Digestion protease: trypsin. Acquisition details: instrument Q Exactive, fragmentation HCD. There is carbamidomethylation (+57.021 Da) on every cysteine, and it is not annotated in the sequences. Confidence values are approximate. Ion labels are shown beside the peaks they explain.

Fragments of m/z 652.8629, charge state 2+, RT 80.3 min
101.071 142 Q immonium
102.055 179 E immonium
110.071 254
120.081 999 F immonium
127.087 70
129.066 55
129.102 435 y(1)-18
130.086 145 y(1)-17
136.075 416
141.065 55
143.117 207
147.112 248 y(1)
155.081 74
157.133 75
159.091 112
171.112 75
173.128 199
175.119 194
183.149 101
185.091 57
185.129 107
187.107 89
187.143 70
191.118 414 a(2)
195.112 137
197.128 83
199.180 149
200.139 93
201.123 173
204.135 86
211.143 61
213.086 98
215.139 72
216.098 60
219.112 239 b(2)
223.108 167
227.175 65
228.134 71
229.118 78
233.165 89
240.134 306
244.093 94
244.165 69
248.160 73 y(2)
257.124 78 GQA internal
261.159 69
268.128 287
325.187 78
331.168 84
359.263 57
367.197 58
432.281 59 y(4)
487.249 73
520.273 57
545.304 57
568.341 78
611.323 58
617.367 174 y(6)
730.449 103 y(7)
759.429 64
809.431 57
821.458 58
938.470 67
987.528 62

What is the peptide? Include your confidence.
AFENLLGQALTK
Estimated probability: 0.99

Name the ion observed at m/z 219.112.
m/z 219.112 = b(2); the first 2 residues (AF), charge 1+.

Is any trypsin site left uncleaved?
No, none.

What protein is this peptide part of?
LIM domain only protein 7 (LMO7, Q8WWI1), residues 195 to 206.